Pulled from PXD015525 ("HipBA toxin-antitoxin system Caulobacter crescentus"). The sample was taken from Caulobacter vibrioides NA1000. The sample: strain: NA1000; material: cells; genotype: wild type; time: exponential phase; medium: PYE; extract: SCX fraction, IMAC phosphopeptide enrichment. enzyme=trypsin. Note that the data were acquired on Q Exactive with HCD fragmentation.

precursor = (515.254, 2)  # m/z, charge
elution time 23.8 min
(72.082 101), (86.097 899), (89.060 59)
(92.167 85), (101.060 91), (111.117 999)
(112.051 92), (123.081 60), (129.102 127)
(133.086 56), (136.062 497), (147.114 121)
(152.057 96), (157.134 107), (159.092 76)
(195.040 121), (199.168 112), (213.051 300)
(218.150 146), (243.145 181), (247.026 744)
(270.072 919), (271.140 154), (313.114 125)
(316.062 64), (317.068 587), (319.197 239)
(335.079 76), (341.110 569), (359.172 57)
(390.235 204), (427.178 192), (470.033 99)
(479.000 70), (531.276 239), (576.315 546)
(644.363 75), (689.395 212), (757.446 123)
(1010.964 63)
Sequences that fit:
1) DN(-17.03)GAIWATAK: leaning
Precursor neutral mass: 1028.493 Da
Matched peaks: immonium L/I at 86.097, y1-H2O at 129.102, y1 at 147.114, immonium W at 159.092, b2-H2O at 195.040, b2 at 213.051, y2 at 218.150, b3 at 270.072, a4 at 313.114, y3 at 319.197, b4 at 341.110, WAT internal at 359.172, y4 at 390.235, y5 at 576.315, y6 at 689.395